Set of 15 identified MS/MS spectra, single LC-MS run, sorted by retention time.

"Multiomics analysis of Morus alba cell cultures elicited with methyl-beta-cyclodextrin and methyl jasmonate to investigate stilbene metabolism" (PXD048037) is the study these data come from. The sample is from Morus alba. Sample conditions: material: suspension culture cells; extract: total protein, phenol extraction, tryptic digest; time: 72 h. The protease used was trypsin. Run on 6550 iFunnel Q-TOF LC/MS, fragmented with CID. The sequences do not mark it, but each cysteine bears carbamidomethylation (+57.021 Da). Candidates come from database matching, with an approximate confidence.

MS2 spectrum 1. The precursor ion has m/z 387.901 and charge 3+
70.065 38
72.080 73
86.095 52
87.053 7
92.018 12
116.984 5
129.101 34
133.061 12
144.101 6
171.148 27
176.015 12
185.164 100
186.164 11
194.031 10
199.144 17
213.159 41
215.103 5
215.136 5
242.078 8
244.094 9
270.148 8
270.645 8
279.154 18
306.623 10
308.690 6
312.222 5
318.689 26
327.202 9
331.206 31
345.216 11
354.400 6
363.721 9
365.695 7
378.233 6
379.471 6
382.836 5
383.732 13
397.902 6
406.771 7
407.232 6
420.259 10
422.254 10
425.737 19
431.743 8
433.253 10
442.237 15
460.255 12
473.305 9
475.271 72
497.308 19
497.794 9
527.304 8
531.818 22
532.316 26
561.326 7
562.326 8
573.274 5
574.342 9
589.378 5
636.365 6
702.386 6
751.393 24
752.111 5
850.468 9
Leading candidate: VIVVDYKPTK (confidence 0.99)
Mods: none
Share of listed intensity explained: 61%
From protein: Stress-response A/B barrel domain-containing protein (L484_026152, W9RGC5)
Location: 97-106
Fragment assignments: 345.216 = y3, 473.305 = y4, 636.365 = y5, 318.689 = y5++, 751.393 = y6, 850.468 = y7, 425.737 = y7++, 475.271 = y8++, 531.818 = y9++, 213.159 = b2, 129.101 = y1-H2O, 327.202 = y3-H2O, 185.164 = a2, 171.148 = VV-CO internal, 199.144 = VV internal, 215.103 = VD internal, 70.065 = imm. P, 72.080 = imm. V, 86.095 = imm. L/I, 532.316 = y9++ isotope

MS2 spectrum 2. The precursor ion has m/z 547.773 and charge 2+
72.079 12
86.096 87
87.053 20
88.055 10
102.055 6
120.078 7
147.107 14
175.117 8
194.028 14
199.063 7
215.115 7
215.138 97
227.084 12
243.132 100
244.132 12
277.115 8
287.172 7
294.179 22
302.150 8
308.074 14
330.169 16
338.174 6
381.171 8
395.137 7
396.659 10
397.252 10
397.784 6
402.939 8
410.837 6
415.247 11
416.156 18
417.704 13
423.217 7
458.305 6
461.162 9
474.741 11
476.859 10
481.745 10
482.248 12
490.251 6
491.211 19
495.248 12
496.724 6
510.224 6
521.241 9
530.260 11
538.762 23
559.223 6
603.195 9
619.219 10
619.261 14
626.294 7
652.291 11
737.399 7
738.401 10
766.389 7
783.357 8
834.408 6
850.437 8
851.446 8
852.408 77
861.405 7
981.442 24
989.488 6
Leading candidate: LESINDEFK (confidence 0.99)
Mods: none
Share of listed intensity explained: 55%
From protein: Succinate dehydrogenase [ubiquinone] iron-sulfur subunit, mitochondrial (L484_017682, W9S8I7)
Location: 235-243
Fragment assignments: 294.179 = y2, 423.217 = y3, 652.291 = y5, 852.408 = y7, 981.442 = y8, 243.132 = b2, 330.169 = b3, 834.408 = y7-H2O, 417.704 = y7-H2O++, 783.357 = b7-H2O, 215.138 = a2, 538.762 = precursor-H2O++, 277.115 = EF internal, 86.096 = imm. L/I, 87.053 = imm. N, 102.055 = imm. E, 120.078 = imm. F

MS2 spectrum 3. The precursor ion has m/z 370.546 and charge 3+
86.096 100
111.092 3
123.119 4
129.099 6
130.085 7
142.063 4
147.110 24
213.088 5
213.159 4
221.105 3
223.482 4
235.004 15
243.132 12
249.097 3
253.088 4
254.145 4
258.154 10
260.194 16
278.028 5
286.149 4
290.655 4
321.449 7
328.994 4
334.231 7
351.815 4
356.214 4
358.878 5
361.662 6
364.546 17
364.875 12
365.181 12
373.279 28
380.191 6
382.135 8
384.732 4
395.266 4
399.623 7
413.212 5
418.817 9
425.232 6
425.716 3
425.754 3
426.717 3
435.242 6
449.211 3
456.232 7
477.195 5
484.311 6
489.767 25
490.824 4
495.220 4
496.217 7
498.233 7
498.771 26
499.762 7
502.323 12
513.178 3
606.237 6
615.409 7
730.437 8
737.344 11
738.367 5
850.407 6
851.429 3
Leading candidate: LEHDLELLK (confidence 0.99)
Mods: none
Share of listed intensity explained: 58%
From protein: Chaperone protein (L484_013650, W9QX74)
Location: 540-548
Fragment assignments: 147.110 = y1, 260.194 = y2, 373.279 = y3, 502.323 = y4, 615.409 = y5, 730.437 = y6, 498.771 = y8++, 243.132 = b2, 380.191 = b3, 495.220 = b4, 737.344 = b6, 425.716 = b7++, 130.085 = y1-NH3, 484.311 = y4-H2O, 489.767 = y8-H2O++, 364.546 = precursor-H2O+++, 364.875 = precursor-NH3+++, 356.214 = LEL internal, 382.135 = EHD internal, 86.096 = imm. L/I

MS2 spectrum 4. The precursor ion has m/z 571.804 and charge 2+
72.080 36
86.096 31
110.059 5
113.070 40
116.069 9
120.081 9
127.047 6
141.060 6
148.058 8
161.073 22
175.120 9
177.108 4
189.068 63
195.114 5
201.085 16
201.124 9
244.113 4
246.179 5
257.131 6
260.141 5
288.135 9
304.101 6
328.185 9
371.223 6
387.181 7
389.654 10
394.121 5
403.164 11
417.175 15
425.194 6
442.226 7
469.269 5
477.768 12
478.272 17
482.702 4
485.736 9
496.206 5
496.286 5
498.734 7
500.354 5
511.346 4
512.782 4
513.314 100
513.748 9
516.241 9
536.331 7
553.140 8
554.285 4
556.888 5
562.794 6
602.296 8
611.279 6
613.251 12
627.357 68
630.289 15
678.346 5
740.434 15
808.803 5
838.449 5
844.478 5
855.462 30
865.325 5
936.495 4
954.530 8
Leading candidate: GMVDLNPQLR (confidence 0.99)
Mods: none
Share of listed intensity explained: 61%
From protein: Ubiquilin-1 (L484_006581, W9S8S6)
Location: 423-432
Fragment assignments: 175.120 = y1, 513.314 = y4, 627.357 = y5, 740.434 = y6, 855.462 = y7, 954.530 = y8, 477.768 = y8++, 189.068 = b2, 288.135 = b3, 403.164 = b4, 516.241 = b5, 630.289 = b6, 496.286 = y4-NH3, 838.449 = y7-NH3, 613.251 = b6-NH3, 161.073 = a2, 260.141 = a3, 602.296 = a6, 562.794 = precursor-H2O++, 328.185 = VDL internal, 442.226 = VDLN internal, 72.080 = imm. V, 86.096 = imm. L/I

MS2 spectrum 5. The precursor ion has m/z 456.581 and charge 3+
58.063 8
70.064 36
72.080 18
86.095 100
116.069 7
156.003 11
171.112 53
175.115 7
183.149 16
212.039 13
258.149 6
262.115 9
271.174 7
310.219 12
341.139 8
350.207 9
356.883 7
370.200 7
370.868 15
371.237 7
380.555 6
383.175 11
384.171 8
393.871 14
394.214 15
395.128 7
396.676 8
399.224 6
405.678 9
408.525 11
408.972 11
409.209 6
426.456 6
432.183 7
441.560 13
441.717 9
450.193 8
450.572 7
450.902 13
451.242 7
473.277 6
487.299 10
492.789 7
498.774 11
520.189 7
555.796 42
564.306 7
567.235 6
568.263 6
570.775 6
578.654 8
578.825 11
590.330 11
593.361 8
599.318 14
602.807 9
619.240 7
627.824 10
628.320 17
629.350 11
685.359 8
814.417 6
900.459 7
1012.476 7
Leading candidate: LGSPLSWEHITK (confidence 0.85); alternatively other (confidence 0.15)
Mods: none
Share of listed intensity explained: 40%
From protein: Aspartate aminotransferase (L484_010371, W9RZ69)
Location: 356-367
Fragment assignments: 900.459 = y7, 555.796 = y9++, 370.868 = y9+++, 599.318 = y10++, 627.824 = y11++, 171.112 = b2, 258.149 = b3, 116.069 = y2-NH3++, 450.572 = precursor-H2O+++, 450.902 = precursor-NH3+++, 70.064 = imm. P, 86.095 = imm. L/I

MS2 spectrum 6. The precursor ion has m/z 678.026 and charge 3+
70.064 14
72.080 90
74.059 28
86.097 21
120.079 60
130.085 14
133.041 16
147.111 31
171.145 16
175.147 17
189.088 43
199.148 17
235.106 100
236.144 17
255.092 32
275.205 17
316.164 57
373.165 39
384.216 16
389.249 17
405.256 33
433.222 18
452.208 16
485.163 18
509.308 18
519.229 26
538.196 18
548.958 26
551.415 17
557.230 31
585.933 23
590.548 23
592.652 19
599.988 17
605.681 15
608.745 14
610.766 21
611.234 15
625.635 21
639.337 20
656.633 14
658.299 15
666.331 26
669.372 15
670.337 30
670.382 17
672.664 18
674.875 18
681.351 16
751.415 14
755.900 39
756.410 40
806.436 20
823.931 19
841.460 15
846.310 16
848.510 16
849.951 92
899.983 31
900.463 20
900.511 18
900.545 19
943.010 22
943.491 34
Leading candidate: FSVSTYSDAGVALTSTAVKK (confidence 0.90)
Mods: none
Share of listed intensity explained: 41%
From protein: Mitochondrial outer membrane protein porin 2 (L484_009397, W9RIY9)
Location: 29-48
Fragment assignments: 147.111 = y1, 74.059 = y1++, 275.205 = y2, 509.308 = y10++, 755.900 = y15++, 806.436 = y16++, 849.951 = y17++, 599.988 = y18+++, 943.010 = y19++, 235.106 = b2, 943.491 = b19++, 130.085 = y1-NH3, 900.545 = y9-H2O, 316.164 = b3-H2O, 72.080 = imm. V, 86.097 = imm. L/I, 120.079 = imm. F

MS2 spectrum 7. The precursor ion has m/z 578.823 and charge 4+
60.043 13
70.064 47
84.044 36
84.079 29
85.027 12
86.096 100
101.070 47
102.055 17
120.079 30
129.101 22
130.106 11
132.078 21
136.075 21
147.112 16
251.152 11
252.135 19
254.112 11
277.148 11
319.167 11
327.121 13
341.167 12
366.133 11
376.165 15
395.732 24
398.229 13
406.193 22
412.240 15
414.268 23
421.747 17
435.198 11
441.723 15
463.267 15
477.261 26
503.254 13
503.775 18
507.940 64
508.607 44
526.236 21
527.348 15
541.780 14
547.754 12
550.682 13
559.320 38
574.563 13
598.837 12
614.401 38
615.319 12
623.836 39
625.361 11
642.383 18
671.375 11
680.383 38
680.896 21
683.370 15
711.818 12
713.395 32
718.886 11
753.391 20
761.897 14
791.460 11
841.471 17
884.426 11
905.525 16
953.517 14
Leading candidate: LLLHGQQYIEIYKPLPSSGR (confidence 0.90)
Mods: none
Share of listed intensity explained: 50%
From protein: Enoyl-CoA hydratase 2 (L484_011661, W9RF87)
Location: 329-348
Fragment assignments: 319.167 = y3, 503.254 = y5, 252.135 = y5++, 713.395 = y7, 559.320 = y10++, 623.836 = y11++, 680.383 = y12++, 395.732 = b7++, 953.517 = b8, 477.261 = b8++, 905.525 = b15++, 412.240 = y8-H2O++, 615.319 = y11-NH3++, 671.375 = y12-H2O++, 753.391 = y13-NH3++, 574.563 = precursor-NH3++++, 406.193 = YIE internal, 60.043 = imm. S, 70.064 = imm. P, 84.044 = imm. E-H2O, 84.079 = imm. K-NH3, 86.096 = imm. L/I, 101.070 = imm. Q, 102.055 = imm. E, 136.075 = imm. Y

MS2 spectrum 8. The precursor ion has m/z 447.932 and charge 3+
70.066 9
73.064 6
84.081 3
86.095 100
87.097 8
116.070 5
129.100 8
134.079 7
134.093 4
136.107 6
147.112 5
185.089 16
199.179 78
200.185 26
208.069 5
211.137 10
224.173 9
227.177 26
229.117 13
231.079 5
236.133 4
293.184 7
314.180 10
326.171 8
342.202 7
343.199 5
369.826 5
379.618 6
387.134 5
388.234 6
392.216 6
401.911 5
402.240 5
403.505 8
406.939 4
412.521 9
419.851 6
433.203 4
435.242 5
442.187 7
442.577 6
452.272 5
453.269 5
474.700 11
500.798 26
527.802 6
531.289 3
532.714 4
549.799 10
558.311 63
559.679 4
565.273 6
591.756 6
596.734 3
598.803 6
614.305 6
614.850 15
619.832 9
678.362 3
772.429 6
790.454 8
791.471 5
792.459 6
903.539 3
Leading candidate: LIDPILECLKK (confidence 0.98)
Mods: only the fixed ones
Share of listed intensity explained: 56%
Fragment assignments: 147.112 = y1, 790.454 = y6, 903.539 = y7, 452.272 = y7++, 500.798 = y8++, 558.311 = y9++, 614.850 = y10++, 227.177 = b2, 342.202 = b3, 531.289 = y4-NH3, 772.429 = y6-H2O, 549.799 = y9-NH3++, 199.179 = a2, 326.171 = IDP internal, 453.269 = PILE internal, 70.066 = imm. P, 84.081 = imm. K-NH3, 86.095 = imm. L/I, 87.097 = imm. L/I isotope

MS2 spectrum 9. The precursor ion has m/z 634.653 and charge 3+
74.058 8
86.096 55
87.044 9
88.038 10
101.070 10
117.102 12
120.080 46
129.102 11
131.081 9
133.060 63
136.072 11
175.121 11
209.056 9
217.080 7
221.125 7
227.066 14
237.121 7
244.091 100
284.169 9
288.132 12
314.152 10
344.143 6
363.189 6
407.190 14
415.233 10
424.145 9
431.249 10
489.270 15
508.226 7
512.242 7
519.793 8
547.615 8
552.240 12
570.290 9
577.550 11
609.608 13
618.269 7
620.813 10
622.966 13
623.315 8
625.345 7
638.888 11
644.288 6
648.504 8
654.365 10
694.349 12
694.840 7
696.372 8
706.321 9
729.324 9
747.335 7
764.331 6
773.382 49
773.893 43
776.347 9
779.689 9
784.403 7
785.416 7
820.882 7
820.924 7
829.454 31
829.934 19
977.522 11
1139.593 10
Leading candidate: DQIGTFTYFPSTLFHK (confidence 0.90)
Mods: none
Share of listed intensity explained: 48%
From protein: L-ascorbate oxidase-like protein (L484_013221, W9SSL4)
Location: 123-138
Fragment assignments: 284.169 = y2, 829.454 = y7, 415.233 = y7++, 1139.593 = y9, 570.290 = y9++, 620.813 = y10++, 694.349 = y11++, 773.382 = y13++, 829.934 = y14++, 244.091 = b2, 129.102 = y1-H2O, 820.924 = y14-H2O++, 227.066 = b2-NH3, 644.288 = b6-H2O, 88.038 = a1, 407.190 = GTFT internal, 86.096 = imm. L/I, 101.070 = imm. Q, 120.080 = imm. F, 136.072 = imm. Y

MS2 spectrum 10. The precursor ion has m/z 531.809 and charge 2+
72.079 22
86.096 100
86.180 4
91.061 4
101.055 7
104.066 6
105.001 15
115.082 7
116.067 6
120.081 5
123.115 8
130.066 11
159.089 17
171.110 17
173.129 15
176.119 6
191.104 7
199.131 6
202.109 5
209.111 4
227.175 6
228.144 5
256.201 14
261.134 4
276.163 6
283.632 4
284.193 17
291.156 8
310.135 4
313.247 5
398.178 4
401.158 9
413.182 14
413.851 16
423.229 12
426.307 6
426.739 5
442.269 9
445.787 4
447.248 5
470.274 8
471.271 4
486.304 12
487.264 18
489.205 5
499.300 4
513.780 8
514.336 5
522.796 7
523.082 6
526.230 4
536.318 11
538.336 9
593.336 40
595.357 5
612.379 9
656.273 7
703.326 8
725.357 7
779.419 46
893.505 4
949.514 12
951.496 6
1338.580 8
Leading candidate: LGLWGLFTR (confidence 0.99)
Mods: none
Share of listed intensity explained: 46%
From protein: Phosphate carrier protein (L484_008699, W9R8T3)
Location: 314-322
Fragment assignments: 276.163 = y2, 423.229 = y3, 536.318 = y4, 593.336 = y5, 779.419 = y6, 949.514 = y8, 171.110 = b2, 284.193 = b3, 470.274 = b4, 256.201 = a3, 522.796 = precursor-H2O++, 86.096 = imm. L/I, 120.081 = imm. F, 159.089 = imm. W

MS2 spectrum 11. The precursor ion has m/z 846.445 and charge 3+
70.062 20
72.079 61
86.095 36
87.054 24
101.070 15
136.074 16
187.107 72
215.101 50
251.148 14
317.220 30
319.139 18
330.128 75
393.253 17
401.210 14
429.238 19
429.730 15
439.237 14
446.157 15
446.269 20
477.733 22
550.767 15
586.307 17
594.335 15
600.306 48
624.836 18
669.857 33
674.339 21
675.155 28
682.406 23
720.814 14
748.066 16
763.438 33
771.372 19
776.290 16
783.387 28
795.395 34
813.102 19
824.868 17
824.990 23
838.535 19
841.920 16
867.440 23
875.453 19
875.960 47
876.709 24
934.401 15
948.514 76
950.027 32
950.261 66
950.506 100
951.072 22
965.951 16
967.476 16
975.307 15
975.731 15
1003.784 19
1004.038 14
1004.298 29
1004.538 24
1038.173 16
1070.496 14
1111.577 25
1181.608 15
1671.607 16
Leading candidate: FGNIELNPSAGVLNYGQGLFEGLK (confidence 0.90)
Mods: none
Share of listed intensity explained: 29%
From protein: Branched-chain-amino-acid aminotransferase (L484_007773, W9RKD9)
Location: 116-139
Fragment assignments: 317.220 = y3, 446.269 = y4, 763.438 = y7, 948.514 = y9, 1111.577 = y10, 669.857 = y12++, 875.453 = y17++, 319.139 = b3, 674.339 = b6, 429.238 = y4-NH3, 771.372 = b7-NH3, 867.440 = b8-H2O, 1181.608 = b12-H2O, 70.062 = imm. P, 72.079 = imm. V, 86.095 = imm. L/I, 101.070 = imm. Q, 136.074 = imm. Y

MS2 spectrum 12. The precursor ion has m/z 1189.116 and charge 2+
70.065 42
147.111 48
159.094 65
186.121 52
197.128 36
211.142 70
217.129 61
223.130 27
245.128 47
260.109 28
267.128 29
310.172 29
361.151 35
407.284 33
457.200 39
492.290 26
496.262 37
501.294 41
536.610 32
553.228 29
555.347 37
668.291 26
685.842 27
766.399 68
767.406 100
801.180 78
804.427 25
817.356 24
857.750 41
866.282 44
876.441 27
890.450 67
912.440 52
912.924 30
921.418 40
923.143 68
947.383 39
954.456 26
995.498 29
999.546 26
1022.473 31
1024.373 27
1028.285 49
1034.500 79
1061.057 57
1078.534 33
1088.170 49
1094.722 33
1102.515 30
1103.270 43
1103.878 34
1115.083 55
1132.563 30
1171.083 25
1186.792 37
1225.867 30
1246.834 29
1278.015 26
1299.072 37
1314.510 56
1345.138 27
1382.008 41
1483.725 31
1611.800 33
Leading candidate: IPVPFPDPAGDYTILIGDWYK (confidence 0.99)
Mods: none
Share of listed intensity explained: 26%
Fragment assignments: 147.111 = y1, 310.172 = y2, 496.262 = y3, 668.291 = y5, 1611.800 = y14, 912.440 = y16++, 1034.500 = y18++, 1132.563 = y20++, 211.142 = b2, 766.399 = b7, 1483.725 = b14, 876.441 = y7-H2O, 457.200 = PFPD internal, 70.065 = imm. P, 159.094 = imm. W

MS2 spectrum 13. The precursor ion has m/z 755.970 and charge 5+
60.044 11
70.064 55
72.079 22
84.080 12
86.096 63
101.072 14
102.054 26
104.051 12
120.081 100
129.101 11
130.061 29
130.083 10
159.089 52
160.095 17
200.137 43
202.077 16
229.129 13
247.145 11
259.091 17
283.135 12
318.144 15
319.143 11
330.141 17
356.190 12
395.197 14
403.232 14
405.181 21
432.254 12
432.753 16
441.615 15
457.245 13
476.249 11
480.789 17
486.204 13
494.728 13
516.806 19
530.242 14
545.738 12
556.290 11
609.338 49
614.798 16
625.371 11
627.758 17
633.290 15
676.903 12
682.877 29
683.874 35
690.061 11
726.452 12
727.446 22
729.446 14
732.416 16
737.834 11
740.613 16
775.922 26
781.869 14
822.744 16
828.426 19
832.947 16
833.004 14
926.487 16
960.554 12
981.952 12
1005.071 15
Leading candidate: NIQTCLEEAFSPYGISDWNSVFWAPHPGGAAIIK (confidence 0.90)
Mods: only the fixed ones
Share of listed intensity explained: 55%
From protein: Stilbene synthase 4 (STS4, A0A1B2LQU7)
Location: 286-319
Fragment assignments: 726.452 = y8, 432.254 = y9++, 960.554 = y10, 480.789 = y10++, 609.338 = y12++, 682.877 = y13++, 732.416 = y14++, 775.922 = y15++, 832.947 = y16++, 828.426 = y23+++, 356.190 = b3, 457.245 = b4, 129.101 = y1-H2O, 200.137 = a2, 247.145 = VF internal, 259.091 = EE internal, 318.144 = PYG internal, 633.290 = PYGISD internal, 60.044 = imm. S, 70.064 = imm. P, 72.079 = imm. V, 84.080 = imm. K-NH3, 86.096 = imm. L/I, 101.072 = imm. Q, 102.054 = imm. E, 120.081 = imm. F, 159.089 = imm. W

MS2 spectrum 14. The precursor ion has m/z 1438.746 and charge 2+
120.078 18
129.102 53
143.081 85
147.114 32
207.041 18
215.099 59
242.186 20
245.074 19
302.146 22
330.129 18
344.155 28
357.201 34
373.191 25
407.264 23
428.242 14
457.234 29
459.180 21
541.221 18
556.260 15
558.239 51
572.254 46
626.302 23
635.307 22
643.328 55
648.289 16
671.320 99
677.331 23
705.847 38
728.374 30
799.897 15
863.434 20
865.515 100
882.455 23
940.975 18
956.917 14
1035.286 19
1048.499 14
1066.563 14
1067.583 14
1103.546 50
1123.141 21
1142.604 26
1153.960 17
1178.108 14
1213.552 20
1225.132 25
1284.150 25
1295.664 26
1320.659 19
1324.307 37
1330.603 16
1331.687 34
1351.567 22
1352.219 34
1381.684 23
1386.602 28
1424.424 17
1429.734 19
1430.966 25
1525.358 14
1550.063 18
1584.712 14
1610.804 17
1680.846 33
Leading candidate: VDVDELKPVAAEWEVEAMPTFLFLK (confidence 0.90)
Mods: none
Share of listed intensity explained: 38%
From protein: Thioredoxin H-type 1 (L484_021898, W9S3Z3)
Location: 123-147
Fragment assignments: 147.114 = y1, 407.264 = y3, 865.515 = y7, 1067.583 = y9, 1610.804 = y13, 1331.687 = y23++, 215.099 = b2, 558.239 = b5, 671.320 = b6, 1066.563 = b10, 1680.846 = b15, 940.975 = b17++, 129.102 = y1-H2O, 242.186 = y2-H2O, 643.328 = a6, 1429.734 = precursor-H2O++, 330.129 = DVD internal, 120.078 = imm. F

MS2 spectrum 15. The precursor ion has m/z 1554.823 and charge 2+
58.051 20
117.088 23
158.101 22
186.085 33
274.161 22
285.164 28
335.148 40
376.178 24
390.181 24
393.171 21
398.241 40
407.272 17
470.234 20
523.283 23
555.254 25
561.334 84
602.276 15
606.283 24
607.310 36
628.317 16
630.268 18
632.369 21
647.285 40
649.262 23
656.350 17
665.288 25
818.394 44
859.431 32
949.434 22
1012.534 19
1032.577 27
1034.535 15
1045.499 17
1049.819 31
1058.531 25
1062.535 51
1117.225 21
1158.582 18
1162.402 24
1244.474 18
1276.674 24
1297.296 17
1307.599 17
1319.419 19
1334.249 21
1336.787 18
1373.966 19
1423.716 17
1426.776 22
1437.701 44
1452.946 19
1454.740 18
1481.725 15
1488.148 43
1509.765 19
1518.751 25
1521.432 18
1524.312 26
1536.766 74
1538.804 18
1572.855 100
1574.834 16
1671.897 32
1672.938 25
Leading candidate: GQIVSFGEMLIDFVPTVSGVSLAEAPGFLK (confidence 0.90)
Mods: none
Share of listed intensity explained: 38%
From protein: fructokinase (L484_003616, W9RP12)
Location: 12-41
Fragment assignments: 407.272 = y3, 561.334 = y5, 632.369 = y6, 1032.577 = y10, 1572.855 = y16, 1671.897 = y17, 186.085 = b2, 398.241 = b4, 818.394 = b8, 949.434 = b9, 1062.535 = b10, 1437.701 = b13, 1536.766 = b14, 1045.499 = b10-NH3, 1158.582 = b11-NH3, 1518.751 = b14-H2O